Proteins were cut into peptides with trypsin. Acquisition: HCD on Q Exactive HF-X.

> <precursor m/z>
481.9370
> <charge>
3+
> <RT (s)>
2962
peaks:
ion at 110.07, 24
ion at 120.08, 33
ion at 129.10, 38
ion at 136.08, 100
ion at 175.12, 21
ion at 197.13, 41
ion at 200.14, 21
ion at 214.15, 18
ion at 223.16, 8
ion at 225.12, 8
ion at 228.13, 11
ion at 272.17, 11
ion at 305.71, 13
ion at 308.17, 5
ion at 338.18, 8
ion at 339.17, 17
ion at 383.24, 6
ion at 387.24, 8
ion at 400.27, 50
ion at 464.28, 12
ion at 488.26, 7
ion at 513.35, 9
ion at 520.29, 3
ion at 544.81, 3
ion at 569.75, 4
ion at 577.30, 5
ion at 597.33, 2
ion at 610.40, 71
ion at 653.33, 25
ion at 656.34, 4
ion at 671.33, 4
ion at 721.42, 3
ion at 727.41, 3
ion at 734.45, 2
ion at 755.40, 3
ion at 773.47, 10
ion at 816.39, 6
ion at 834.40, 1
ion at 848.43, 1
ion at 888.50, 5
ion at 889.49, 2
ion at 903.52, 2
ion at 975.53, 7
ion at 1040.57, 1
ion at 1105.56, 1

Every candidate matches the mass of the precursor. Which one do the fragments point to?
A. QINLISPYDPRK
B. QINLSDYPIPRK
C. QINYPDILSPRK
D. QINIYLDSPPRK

(B)

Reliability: 0.99
Marked peaks:
400.27,y3
513.35,y4
610.40,y5
305.71,y5++
773.47,y6
387.24,y6++
888.50,y7
975.53,y8
488.26,y8++
544.81,y9++
671.33,b6
834.40,b7
129.10,y1-H2O
383.24,y3-NH3
225.12,b2-NH3
338.18,b3-H2O
339.17,b3-NH3
653.33,b6-H2O
816.39,b7-H2O
214.15,a2
200.14,int(IN-CO)
228.13,int(IN)
136.08,immonium Y